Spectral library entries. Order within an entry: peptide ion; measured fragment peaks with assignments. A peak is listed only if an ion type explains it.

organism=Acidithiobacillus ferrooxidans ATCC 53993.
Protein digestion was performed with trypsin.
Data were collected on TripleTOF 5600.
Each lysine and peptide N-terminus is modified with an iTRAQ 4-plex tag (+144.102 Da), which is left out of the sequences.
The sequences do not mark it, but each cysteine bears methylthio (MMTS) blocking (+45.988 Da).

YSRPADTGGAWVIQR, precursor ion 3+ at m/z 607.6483
BEGIN PEAKS
136.077 34 immonium Y
159.091 100 immonium W
175.119 31 y1
286.152 35 y2-NH3
303.173 22 y2
308.173 53 b1
416.258 58 y3
515.331 56 y4
534.275 84 b3-NH3
701.398 62 y5
772.436 27 y6
817.393 25 b6-NH3
834.420 43 b6
886.484 64 y8
987.531 72 y9
1049.515 34 b9
1092.546 50 a10
1102.547 27 y10
1120.549 57 b10
1270.661 47 y12
END PEAKS
Posterior probability: 0.99

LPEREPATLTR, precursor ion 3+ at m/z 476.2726
BEGIN PEAKS
145.109 53 intact tag
158.091 12 y1-NH3
258.194 20 b1
389.246 18 y3
490.299 28 y4
561.336 38 y5
623.368 11 b4-NH3
658.385 80 y6
741.434 17 a5
769.427 11 b5
787.433 34 y7
849.474 11 b6-NH3
866.468 22 b6
1152.614 14 y10-NH3
1169.614 100 y10
END PEAKS
Posterior probability: 0.99

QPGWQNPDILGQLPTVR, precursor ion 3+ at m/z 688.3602
BEGIN PEAKS
145.109 39 intact tag
159.090 13 immonium W
175.117 20 y1
273.166 37 b1
299.172 13 internal LGQ
427.236 38 b3
455.264 36 y4-NH3
472.285 55 y4
613.332 18 b4
713.420 20 y6
717.402 14 y13-NH3^2+
741.379 30 b5
753.425 17 y7-NH3
770.451 100 y7
855.428 27 b6
883.525 66 y8
996.608 21 y9
1067.508 27 b8
END PEAKS
Posterior probability: 0.90